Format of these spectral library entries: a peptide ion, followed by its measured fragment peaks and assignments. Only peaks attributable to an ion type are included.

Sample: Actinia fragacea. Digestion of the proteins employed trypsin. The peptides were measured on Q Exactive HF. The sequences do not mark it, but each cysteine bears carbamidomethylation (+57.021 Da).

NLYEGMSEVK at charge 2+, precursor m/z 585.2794
m/z 102.055: 9 immonium E
m/z 129.102: 17 y1-H2O
m/z 130.086: 10 y1-NH3
m/z 136.075: 88 immonium Y
m/z 147.113: 21 y1
m/z 200.139: 100 a2
m/z 217.082: 5 internal SE
m/z 228.134: 23 b2
m/z 246.181: 12 y2
m/z 265.118: 4 internal YE-CO
m/z 293.111: 5 internal YE
m/z 350.134: 7 internal YEG
m/z 357.212: 4 y3-H2O
m/z 391.197: 13 b3
m/z 462.254: 8 y4
m/z 650.316: 26 y6
m/z 761.347: 6 y7-H2O
m/z 779.359: 26 y7
m/z 942.420: 45 y8
How sure: high

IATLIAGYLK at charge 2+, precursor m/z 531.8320
m/z 129.102: 39 y1-H2O
m/z 130.086: 21 y1-NH3
m/z 136.076: 52 immonium Y
m/z 147.113: 46 y1
m/z 157.133: 86 a2
m/z 173.092: 9 internal AT
m/z 185.128: 74 b2
m/z 187.144: 58 internal TL-CO
m/z 197.128: 22 internal TL-H2O
m/z 199.180: 10 internal LI-CO
m/z 215.139: 36 internal TL
m/z 227.175: 11 internal LI
m/z 242.149: 17 internal IAG
m/z 260.196: 31 y2
m/z 268.165: 47 b3-H2O
m/z 286.176: 34 b3
m/z 292.128: 18 internal AGY
m/z 381.248: 13 b4-H2O
m/z 399.259: 7 b4
m/z 405.211: 32 internal IAGY
m/z 466.284: 16 y9-H2O++
m/z 480.281: 31 y4
m/z 551.317: 81 y5
m/z 664.401: 100 y6
m/z 777.485: 27 y7
m/z 878.533: 69 y8
m/z 931.553: 17 y9-H2O
m/z 949.568: 44 y9
How sure: high

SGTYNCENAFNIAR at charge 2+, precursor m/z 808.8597
m/z 120.080: 12 immonium F
m/z 136.075: 91 immonium Y
m/z 175.118: 57 y1
m/z 228.098: 17 b3-H2O
m/z 244.092: 11 internal EN
m/z 246.108: 39 b3
m/z 246.155: 39 y2
m/z 359.237: 17 y3
m/z 391.159: 17 b4-H2O
m/z 404.121: 16 internal NCE
m/z 473.283: 52 y4
m/z 506.185: 11 b5-NH3
m/z 523.213: 17 b5
m/z 620.347: 49 y5
m/z 691.386: 55 y6
m/z 805.428: 68 y7
m/z 934.472: 86 y8
m/z 1094.504: 99 y9
m/z 1191.517: 22 y10-NH3
m/z 1208.545: 100 y10
m/z 1371.608: 20 y11
How sure: high

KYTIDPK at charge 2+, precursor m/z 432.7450
m/z 101.107: 5 a1
m/z 129.102: 57 y1-H2O
m/z 130.086: 8 y1-NH3
m/z 136.075: 8 immonium Y
m/z 147.112: 24 y1
m/z 187.143: 2 internal TI-CO
m/z 197.128: 1 internal TI-H2O
m/z 215.138: 2 internal TI
m/z 226.154: 17 y2-H2O
m/z 227.138: 2 y2-NH3
m/z 237.122: 2 internal YT-CO
m/z 244.165: 100 y2
m/z 264.170: 2 a2
m/z 265.117: 6 internal YT
m/z 274.154: 2 b2-H2O
m/z 275.138: 2 b2-NH3
m/z 292.165: 6 b2
m/z 312.155: 2 internal TID-H2O
m/z 330.165: 3 internal TID
m/z 359.191: 2 y3
m/z 376.186: 2 b3-NH3
m/z 393.212: 2 b3
m/z 493.227: 4 internal YTID
m/z 573.324: 6 y5
m/z 593.324: 3 a5
m/z 603.312: 5 b5-H2O
m/z 604.295: 4 b5-NH3
m/z 621.322: 20 b5
m/z 736.384: 6 y6
How sure: high